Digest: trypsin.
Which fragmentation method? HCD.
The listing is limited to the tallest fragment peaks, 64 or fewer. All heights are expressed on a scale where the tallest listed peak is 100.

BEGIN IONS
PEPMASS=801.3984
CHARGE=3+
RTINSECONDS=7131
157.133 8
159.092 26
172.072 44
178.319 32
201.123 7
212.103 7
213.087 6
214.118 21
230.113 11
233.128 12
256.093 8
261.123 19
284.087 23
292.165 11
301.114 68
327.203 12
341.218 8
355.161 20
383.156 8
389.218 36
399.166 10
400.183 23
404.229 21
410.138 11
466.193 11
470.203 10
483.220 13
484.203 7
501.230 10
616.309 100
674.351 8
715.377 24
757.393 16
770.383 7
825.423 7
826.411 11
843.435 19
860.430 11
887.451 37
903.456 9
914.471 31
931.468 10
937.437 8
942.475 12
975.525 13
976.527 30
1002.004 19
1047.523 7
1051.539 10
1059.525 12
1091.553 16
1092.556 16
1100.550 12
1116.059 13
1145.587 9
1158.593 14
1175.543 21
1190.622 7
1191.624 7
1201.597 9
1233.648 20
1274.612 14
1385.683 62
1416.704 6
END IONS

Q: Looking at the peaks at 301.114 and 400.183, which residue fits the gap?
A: Here the gap is 99.069, a match for valine (V) with its residue mass of 99.068.

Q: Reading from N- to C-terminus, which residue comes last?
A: Lysine [K].

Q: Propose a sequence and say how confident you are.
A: {"(+43.01)-QEVTQPYKPSTWAQVPDWAK": "90%"}

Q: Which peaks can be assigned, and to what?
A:
* 404.229 = y3
* 616.309 = y5
* 715.377 = y6
* 843.435 = y7
* 914.471 = y8
* 1100.550 = y9
* 1385.683 = y12
* 757.393 = y13^2+
* 887.451 = y15^2+
* 1002.004 = y17^2+
* 1051.539 = y18^2+
* 1116.059 = y19^2+
* 172.072 = b1
* 301.114 = b2
* 400.183 = b3
* 501.230 = b4
* 942.475 = b16^2+
* 201.123 = y2-17
* 825.423 = y7-18
* 826.411 = y7-17
* 284.087 = b2-17
* 383.156 = b3-17
* 483.220 = b4-18
* 484.203 = b4-17
* 1201.597 = precursor^2+
* 212.103 = TQ-18 internal
* 213.087 = PD internal
* 230.113 = TQ internal
* 233.128 = PY-28 internal
* 261.123 = PY internal
* 292.165 = YK internal
* 389.218 = PYK internal
* 399.166 = PDW internal
* 470.203 = PDWA internal
* 674.351 = PYKPST internal
* 159.092 = W immonium

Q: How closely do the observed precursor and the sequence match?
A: Since the calculated m/z is 801.3974, the error works out to +1.3 ppm.

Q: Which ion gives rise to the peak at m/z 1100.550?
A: Peak at m/z 1100.550, assigned y9: the last 9 residues (WAQVPDWAK), charge 1+.

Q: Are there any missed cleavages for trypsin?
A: No missed sites.

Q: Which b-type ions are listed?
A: b1, b2, b3, b4 and b16.